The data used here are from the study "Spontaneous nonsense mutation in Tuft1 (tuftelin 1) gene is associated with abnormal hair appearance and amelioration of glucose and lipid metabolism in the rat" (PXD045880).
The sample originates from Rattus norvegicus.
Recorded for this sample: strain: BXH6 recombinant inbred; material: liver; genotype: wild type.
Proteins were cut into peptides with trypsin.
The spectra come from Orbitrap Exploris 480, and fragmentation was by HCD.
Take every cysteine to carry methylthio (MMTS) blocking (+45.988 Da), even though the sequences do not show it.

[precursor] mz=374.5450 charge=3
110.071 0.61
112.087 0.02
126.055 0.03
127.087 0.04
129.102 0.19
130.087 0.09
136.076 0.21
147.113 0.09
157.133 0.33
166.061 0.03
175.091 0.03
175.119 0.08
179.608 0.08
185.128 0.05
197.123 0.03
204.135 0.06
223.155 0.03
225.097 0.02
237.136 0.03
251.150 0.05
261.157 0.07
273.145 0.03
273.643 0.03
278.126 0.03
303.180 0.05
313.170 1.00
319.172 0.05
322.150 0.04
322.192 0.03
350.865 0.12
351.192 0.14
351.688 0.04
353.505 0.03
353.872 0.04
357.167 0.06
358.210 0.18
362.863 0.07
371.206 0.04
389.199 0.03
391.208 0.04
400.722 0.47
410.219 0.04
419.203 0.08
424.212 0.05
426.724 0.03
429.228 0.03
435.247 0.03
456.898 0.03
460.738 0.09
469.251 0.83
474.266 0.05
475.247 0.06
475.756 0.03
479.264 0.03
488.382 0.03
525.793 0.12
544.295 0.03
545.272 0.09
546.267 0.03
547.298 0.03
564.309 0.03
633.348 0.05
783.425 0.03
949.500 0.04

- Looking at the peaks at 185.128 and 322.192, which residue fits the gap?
  A residue mass of 137.059, that of histidine (H), matches the observed gap of 137.064.

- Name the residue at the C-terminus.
  That is arginine (R).

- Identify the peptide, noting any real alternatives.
  - ALHVRPESGR: very high, 99%

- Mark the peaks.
  imm H = 110.07 | imm R-NH3 = 112.09 | a2 = 157.13 | y1 = 175.12 | b2 = 185.13 | internal LH-CO = 223.16 | internal HV = 237.14 | internal LH = 251.15 | y8^3 = 313.17 | y3 = 319.17 | b3 = 322.19 | y9^3 = 350.87 | y6^2 = 351.19 | y7^2 = 400.72 | y8-NH3^2 = 460.74 | y8^2 = 469.25 | b9^2 = 474.27 | y9^2 = 525.79 | y5 = 545.27 | y7-NH3 = 783.43